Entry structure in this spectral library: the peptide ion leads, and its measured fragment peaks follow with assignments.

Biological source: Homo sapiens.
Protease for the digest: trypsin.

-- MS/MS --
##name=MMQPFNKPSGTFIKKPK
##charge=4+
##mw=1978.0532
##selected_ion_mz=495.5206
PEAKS
142.069;36.6
147.113;11.6 (y1)
149.074;36.7
178.053;8.5
181.097;10.6
185.092;8.4
187.090;100.0
190.072;16.7
208.109;10.0
209.093;22.9
210.025;17.1
212.022;6.8
212.042;7.4
217.133;36.8
226.118;38.2
226.155;36.4 (y2-18)
235.093;75.8 (a2)
243.080;13.0
243.145;23.5
244.166;81.5 (y2)
245.129;19.1
257.197;12.2
260.106;38.5
262.118;10.1
263.088;25.7 (b2)
354.249;6.4 (y3-18)
359.171;20.8 (internal PFN)
372.259;24.7 (y3)
373.185;8.1 (internal QPF)
391.146;11.7 (b3)
470.235;10.6
487.267;18.7 (internal PFNK)
497.960;9.2 (y13^3)
500.355;27.1 (y4)
518.635;6.7
524.309;27.8
530.314;41.6 (y14^3)
542.829;16.1 (y10-18^2)
551.836;42.2 (y10^2)
555.647;14.8
560.992;12.0
561.320;22.4
566.995;43.5
567.326;51.5
602.325;18.4
603.315;8.1 (internal PSGTFI)
613.439;22.4 (y5)
615.881;12.9 (y11^2)
664.373;7.8
665.310;12.0
672.901;16.6 (y12^2)
673.402;19.5 (y12^2+i)
673.893;10.0
731.408;10.6
746.431;19.4 (y13^2)
746.943;18.4
760.508;11.1 (y6)
786.437;6.4
794.965;52.5 (y14^2)
859.499;23.4
1005.608;7.7 (y9)
1089.568;8.4
1102.664;39.6 (y10)
1345.768;7.6
Assignment confidence: 0.99

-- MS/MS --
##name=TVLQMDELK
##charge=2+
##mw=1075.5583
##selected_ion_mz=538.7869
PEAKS
84.045;10.2 (E-18 immonium)
84.082;12.3 (K-17 immonium)
85.011;19.1
86.097;45.5 (L/I immonium)
88.040;2.2 (D immonium)
92.017;23.5
101.071;10.7 (Q immonium)
102.055;5.1 (E immonium)
110.072;10.3
119.049;2.3
120.081;12.6
128.107;3.1
129.102;19.2 (y1-18)
130.086;4.6 (y1-17)
131.118;3.3
136.076;12.1
143.118;2.0
147.112;7.4 (y1)
159.077;1.9
159.092;2.5
167.055;4.8
173.129;100.0 (a2)
175.087;3.2
175.119;10.8
176.020;14.5
187.144;3.3
189.088;2.0
201.102;2.2
201.124;34.8 (b2)
210.025;23.5
215.139;1.9 (internal EL-28)
216.233;15.5
223.064;2.3
225.098;6.7
225.122;2.1 (internal EL-18)
242.150;9.4 (internal LQ)
243.132;2.7 (internal EL)
248.162;2.0
260.197;4.9 (y2)
299.063;3.9
300.062;8.4
301.060;8.4
301.130;2.2
307.116;2.0
308.181;2.5
371.230;3.0 (y3-18)
372.166;3.3
376.116;4.1 (internal MDE)
389.239;2.8 (y3)
417.034;2.2
418.033;5.0
487.148;2.3
504.183;1.8
504.266;5.4 (y4)
550.223;2.3
558.799;2.1
615.356;3.1
635.306;11.7 (y5)
676.335;2.0
745.359;3.1 (y6-18)
746.336;8.4 (y6-17)
747.352;2.3
763.360;8.9 (y6)
876.450;25.5 (y7)
Assignment confidence: 0.99

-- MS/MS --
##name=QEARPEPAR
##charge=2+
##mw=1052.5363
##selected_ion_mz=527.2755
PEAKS
84.045;10.5 (E-18 immonium)
84.082;53.2
86.097;9.2
101.072;9.8 (a1)
101.108;6.5
110.072;21.8
112.087;12.5 (R-17 immonium)
113.071;5.2
115.087;6.0
129.103;66.2
129.113;5.2 (R immonium)
155.081;4.2
157.108;4.2 (y1-18)
157.134;13.1
158.093;9.8 (y1-17)
160.043;6.4
175.119;78.8 (y1)
186.123;5.1
200.140;9.2
210.025;10.3
211.119;15.1
230.113;8.6 (a2)
240.097;5.5 (b2-18)
241.083;6.0 (b2-17)
258.108;7.5 (b2)
275.206;4.4
285.155;8.8 (y5^2)
300.183;5.5
302.303;4.6
326.183;11.7 (y3-17)
329.182;5.2
343.209;69.3 (y3)
398.725;100.0 (y7^2)
454.238;6.6 (y4-18)
462.746;13.7
463.246;17.0 (y8^2)
466.721;5.2
468.221;8.3 (b4-17)
485.248;13.8 (b4)
488.251;5.7
491.242;4.8
491.750;5.0
497.756;5.0
509.758;40.1
512.768;56.3
518.271;83.9 (p-18^2)
518.766;85.1 (p-17^2)
569.304;55.8 (y5)
582.304;5.1 (b5)
584.376;7.0
598.356;8.4
683.349;4.9 (a6)
694.317;17.4 (b6-17)
696.352;8.8
711.341;31.7 (b6)
724.348;6.9
779.411;8.8 (y7-17)
825.389;11.4
851.432;9.1 (a8)
853.390;7.2
862.411;4.2 (b8-17)
879.438;21.7 (b8)
896.435;8.9
924.423;4.7
Assignment confidence: 0.99

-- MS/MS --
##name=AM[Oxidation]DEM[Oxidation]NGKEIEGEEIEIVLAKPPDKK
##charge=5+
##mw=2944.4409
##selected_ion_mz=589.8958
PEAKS
202.053;13.0
210.025;100.0
213.160;19.8 (internal IV)
215.139;34.9 (internal EI-28)
219.080;17.5 (b2)
219.149;14.3
225.123;8.6 (internal EI-18)
226.020;6.2
233.128;7.5
241.082;10.7 (internal EE-18)
243.134;48.7 (internal EI)
259.095;7.4 (internal EE)
270.110;6.4 (b3-64)
275.208;50.0 (y2)
298.103;12.9 (internal EGE-18)
307.116;23.6
310.140;9.3 (internal PPD)
316.114;20.8 (internal EGE)
324.192;7.5 (internal EIV-18)
334.105;10.3 (b3)
342.202;14.3 (internal EIV)
354.164;10.6 (internal EIE-18)
356.220;9.5 (internal IEI)
372.176;7.3 (internal EIE)
438.234;18.9 (internal KPPD)
439.247;6.7
445.146;6.6 (b4-18)
448.782;19.9 (y8^2)
455.287;9.6 (internal IEIV)
456.246;5.8
463.149;8.4 (b4)
498.315;30.5 (y9^2)
519.700;16.6 (b9^2)
526.324;6.1
554.857;26.9 (y10^2)
562.240;11.8
566.333;17.1 (y5-18)
584.340;88.3 (y5)
586.326;9.9
610.185;6.6 (b5)
610.374;13.7 (y11-18^2)
619.380;52.8 (y11^2)
641.260;7.2
669.274;10.4 (b12^2)
675.921;22.6 (y12^2)
712.434;22.5 (y6)
721.418;8.6
733.786;10.2 (b13^2)
734.286;10.2 (b13^2+i)
740.438;7.6 (y13^2)
740.939;11.5 (y13^2+i)
750.443;7.4
762.368;14.5
783.471;45.3 (y7)
798.305;22.9 (b14^2)
896.557;45.2 (y8)
963.547;9.0
995.626;16.2 (y9)
1038.376;14.5 (b9)
1039.399;7.0
1108.695;6.4 (y10)
1151.463;13.4 (b10)
1152.452;6.2
1280.506;8.0 (b11)
Assignment confidence: 0.99